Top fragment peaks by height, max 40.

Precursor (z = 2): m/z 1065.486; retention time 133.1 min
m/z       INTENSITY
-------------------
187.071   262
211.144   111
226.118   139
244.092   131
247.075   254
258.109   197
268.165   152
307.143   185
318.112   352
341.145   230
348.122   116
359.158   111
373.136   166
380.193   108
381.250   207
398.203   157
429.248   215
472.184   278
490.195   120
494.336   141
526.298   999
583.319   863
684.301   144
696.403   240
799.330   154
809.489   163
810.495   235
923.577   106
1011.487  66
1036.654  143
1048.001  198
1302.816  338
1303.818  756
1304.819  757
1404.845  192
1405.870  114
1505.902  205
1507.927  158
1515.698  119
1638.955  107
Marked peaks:
187.071 b2
244.092 b3
307.143 y2
373.136 b4
684.301 y5
799.330 y6
1011.487 y8
1515.698 y12
Proposed sequence: DAGELEFEDLLVDYDVC[Carbamidomethyl]K
Match probability: 90%
Theoretical neutral mass: 2128.9511 Da
Matched intensity: 13%
Order not shown by the fragments: D1-A2, L5-E6, F7-L10, L11-V12, Y14-V16, C17-K18

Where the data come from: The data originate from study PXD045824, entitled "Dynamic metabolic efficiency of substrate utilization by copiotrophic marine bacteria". Organisms in this study: Alteromonas macleodii and Ruegeria pomeroyi DSS-3. The digesting enzyme was trypsin. The measurements were made on Orbitrap Fusion.